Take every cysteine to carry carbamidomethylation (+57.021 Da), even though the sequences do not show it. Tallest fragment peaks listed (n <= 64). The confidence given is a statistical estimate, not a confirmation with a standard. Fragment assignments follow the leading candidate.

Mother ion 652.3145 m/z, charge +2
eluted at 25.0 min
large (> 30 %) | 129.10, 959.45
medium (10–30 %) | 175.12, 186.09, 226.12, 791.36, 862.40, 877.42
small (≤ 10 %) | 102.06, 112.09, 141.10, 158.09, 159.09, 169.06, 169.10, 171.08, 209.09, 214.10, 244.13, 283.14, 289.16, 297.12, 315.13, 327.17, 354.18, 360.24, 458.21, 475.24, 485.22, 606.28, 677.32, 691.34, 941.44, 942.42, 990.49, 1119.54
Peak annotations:
m/z 175.12: y1 +R
m/z 289.16: y3 +GG
m/z 475.24: y4 +W
m/z 606.28: y5 +M
m/z 677.32: y6 +A
m/z 791.36: y7 +N
m/z 862.40: y8 +A
m/z 959.45: y9 +P
m/z 158.09: y1-NH3
m/z 458.21: y4-NH3
m/z 942.42: y9-NH3
m/z 327.17: b3-H2O
m/z 141.10: PA-CO internal
m/z 169.10: PA internal
m/z 186.09: AN internal
m/z 244.13: DK internal
m/z 283.14: PAN internal
m/z 354.18: PANA internal
m/z 485.22: PANAM internal
m/z 112.09: R-NH3 immonium
m/z 159.09: W immonium
Leading candidate: TDKPANAMWGGR
Confidence: confident, 99%
Elemental formula: C55H86N18O17S
Calculated monoisotopic mass: 1302.6139 Da
Mass error: +0.4 ppm
Matched intensity: 54%

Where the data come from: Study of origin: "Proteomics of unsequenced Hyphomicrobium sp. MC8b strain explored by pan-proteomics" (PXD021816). The sample is from Hyphomicrobium sp. MC8b. Sample details: strain: MC8b; material: cells; medium: mineral minimal medium; time: exponential phase; genome: PRJEB40967. Digestion: trypsin. What were the spectra measured on? Q Exactive HF.